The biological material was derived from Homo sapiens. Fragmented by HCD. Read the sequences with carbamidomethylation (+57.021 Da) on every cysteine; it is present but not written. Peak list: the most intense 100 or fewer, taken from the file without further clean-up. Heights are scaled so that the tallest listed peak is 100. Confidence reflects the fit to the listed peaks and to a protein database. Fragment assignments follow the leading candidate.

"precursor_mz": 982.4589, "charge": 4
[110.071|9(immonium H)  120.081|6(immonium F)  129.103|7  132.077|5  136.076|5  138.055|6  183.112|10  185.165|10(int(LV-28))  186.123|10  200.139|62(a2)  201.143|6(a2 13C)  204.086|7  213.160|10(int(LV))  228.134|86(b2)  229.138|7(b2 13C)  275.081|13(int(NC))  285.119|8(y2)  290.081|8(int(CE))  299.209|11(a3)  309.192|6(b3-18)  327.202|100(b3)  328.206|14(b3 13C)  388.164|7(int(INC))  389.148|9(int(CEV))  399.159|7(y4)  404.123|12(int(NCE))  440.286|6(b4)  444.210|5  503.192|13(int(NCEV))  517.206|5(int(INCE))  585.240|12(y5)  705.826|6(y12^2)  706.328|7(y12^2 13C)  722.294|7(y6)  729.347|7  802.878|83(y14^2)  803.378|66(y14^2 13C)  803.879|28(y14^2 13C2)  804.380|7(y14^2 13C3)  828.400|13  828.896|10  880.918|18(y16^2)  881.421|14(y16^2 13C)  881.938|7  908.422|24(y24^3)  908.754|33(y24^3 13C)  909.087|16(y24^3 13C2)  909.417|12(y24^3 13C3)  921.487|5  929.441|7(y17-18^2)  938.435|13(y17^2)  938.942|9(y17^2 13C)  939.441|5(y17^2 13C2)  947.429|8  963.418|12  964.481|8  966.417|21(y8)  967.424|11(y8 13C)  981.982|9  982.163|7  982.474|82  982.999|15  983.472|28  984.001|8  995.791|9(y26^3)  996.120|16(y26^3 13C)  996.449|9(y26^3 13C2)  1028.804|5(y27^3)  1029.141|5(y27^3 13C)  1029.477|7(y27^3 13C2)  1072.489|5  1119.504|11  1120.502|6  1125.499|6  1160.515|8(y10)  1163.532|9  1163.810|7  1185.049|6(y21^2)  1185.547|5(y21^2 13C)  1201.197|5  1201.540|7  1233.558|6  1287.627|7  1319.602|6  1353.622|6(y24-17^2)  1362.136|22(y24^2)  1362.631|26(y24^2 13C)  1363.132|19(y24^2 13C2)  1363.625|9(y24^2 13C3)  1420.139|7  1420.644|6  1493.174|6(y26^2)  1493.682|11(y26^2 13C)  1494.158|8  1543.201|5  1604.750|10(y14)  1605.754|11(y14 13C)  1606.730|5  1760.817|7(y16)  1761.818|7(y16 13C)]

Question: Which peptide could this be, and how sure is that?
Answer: NLVINCEVFDPQEHENIN[Deamidated]GVPPHLGHPFHWGGHE [high, 98%]